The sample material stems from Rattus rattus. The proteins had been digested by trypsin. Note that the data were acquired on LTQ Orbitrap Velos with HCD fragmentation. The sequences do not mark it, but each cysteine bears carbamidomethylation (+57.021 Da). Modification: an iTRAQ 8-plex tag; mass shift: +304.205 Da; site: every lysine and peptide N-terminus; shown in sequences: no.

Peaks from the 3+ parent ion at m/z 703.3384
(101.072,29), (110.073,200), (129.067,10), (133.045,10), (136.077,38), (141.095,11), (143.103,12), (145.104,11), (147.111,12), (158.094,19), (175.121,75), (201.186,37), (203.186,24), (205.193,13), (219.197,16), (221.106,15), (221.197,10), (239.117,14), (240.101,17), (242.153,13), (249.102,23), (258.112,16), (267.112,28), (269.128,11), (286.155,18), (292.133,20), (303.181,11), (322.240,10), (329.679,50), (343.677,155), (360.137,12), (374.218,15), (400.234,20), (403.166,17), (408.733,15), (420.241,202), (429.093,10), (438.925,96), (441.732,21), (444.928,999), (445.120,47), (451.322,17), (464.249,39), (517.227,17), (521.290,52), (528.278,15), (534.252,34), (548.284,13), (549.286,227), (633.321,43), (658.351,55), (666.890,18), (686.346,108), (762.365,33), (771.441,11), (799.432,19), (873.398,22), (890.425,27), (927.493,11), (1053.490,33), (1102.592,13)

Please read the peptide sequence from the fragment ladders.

Neutral precursor mass: 2106.993 Da, from m/z 703.3384 at charge 3+.

Take water plus a proton (19.018) as the start and read the y series from the C-terminus:
y1 175.121: +156.103 = R
y2 303.181: +128.060 = Q
y3 374.218: +71.037 = A
y4 534.252: +160.034 = C(+57.02)
y5 633.321: +99.069 = V
y6 762.365: +129.044 = E
y7 890.425: +128.060 = Q
y8 1053.490: +163.065 = Y
The whole peptide (MH+) lies 1054.51 above the last y ion, matching a gap that this step does not resolve

b-ion ladder, read starting at the N-terminus, from a single proton (1.007):
b1 420.241: +419.234 = D with the terminal +304.21
b2 549.286: +129.045 = E
b3 686.346: +137.060 = H
b4 799.432: +113.086 = L/I
b5 927.493: +128.061 = Q

b 927.493 plus y 1053.490 differs from the neutral mass plus two protons by 128.02 = Q

With a calculated mass of 2107.006 Da, DEHLQQYQEVCAQR is the matched peptide. Caveat: nothing in these steps tells L from I.

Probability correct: 99%
Ions assigned: 101.072 (Q immonium), 110.073 (H immonium), 133.045 (C(cam) immonium), 136.077 (Y immonium), 158.094 (y1-NH3), 175.121 (y1), 239.117 (internal-EH-CO), 240.101 (internal-QE-H2O), 242.153 (internal-LQ), 249.102 (internal-EH-H2O), 258.112 (internal-QE), 267.112 (internal-EH), 286.155 (y2-NH3), 292.133 (internal-QY), 303.181 (y2), 343.677 (b3²⁺), 360.137 (internal-CAQ), 374.218 (y3), 420.241 (b1), 464.249 (b5²⁺), 517.227 (y4-NH3), 521.290 (a2), 528.278 (b6²⁺), 534.252 (y4), 549.286 (b2), 633.321 (y5), 658.351 (a3), 686.346 (b3), 762.365 (y6), 771.441 (a4), 799.432 (b4), 873.398 (y7-NH3), 890.425 (y7), 927.493 (b5), 1053.490 (y8)